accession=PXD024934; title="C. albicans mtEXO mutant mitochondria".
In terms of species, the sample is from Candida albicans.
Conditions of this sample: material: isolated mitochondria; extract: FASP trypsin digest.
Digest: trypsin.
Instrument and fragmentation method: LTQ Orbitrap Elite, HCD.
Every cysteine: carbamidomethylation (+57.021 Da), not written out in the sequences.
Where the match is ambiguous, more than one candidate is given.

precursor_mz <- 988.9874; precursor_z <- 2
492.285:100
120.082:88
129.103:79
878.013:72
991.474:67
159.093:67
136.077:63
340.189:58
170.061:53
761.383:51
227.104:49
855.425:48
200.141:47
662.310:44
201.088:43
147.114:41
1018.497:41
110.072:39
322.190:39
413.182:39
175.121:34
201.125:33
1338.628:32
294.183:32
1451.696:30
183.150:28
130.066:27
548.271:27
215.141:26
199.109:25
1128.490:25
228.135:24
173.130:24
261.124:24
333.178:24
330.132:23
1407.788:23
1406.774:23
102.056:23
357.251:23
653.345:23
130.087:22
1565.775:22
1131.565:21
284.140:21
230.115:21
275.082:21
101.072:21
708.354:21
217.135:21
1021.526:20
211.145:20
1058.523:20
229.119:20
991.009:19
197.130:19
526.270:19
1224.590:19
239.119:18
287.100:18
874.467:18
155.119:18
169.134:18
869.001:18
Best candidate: WPELLDSDFIVNSQGEK, probability 0.99
Elemental formula: C89H133N21O30 | Calculated monoisotopic mass: 1975.9527 Da | Error: +3.8 ppm | Share of listed intensity explained: 34% | Bonds covered: 11 of 16 | Organism: Candida albicans | Observed mass: 1975.960 Da
Peak assignments:
* 147.114 = y1 +K
* 333.178 = y3 +GE
* 548.271 = y5 +SQ
* 662.310 = y6 +N
* 761.383 = y7 +V
* 874.467 = y8 +I
* 1021.526 = y9 +F
* 1338.628 = y12 +DSD
* 1451.696 = y13 +L
* 284.140 = b2 +WP
* 413.182 = b3 +E
* 526.270 = b4 +L
* 129.103 = y1-H2O
* 130.087 = y1-NH3
* 340.189 = internal PEL
* 101.072 = immonium Q
* 102.056 = immonium E
* 120.082 = immonium F
* 159.093 = immonium W